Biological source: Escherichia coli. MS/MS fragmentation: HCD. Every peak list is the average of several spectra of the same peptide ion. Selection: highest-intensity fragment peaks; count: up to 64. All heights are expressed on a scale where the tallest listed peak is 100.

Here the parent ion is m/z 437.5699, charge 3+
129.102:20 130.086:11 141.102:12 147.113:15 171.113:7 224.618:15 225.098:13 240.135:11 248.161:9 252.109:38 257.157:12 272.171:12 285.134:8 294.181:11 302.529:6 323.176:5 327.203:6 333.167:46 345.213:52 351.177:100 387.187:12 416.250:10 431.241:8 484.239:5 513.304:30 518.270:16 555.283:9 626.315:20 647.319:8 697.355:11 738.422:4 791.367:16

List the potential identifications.
KEEPAAATPAPTK
P(correct): 0.99

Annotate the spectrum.
129.102 = y1-H2O | 130.086 = y1-NH3 | 147.113 = y1 | 240.135 = b2-H2O | 248.161 = y2 | 257.157 = y5++ | 327.203 = y3-H2O | 345.213 = y3 | 387.187 = b3 | 416.250 = y4 | 484.239 = b4 | 513.304 = y5 | 555.283 = b5 | 626.315 = b6 | 697.355 = b7 | 738.422 = y8-H2O

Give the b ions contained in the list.
b3, b4, b5, b6 and b7.

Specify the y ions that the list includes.
y1, y2, y3, y4 and y5.

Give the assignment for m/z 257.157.
You are looking at y5++ at m/z 257.157, which corresponds to the last 5 residues (PAPTK), charge 2+.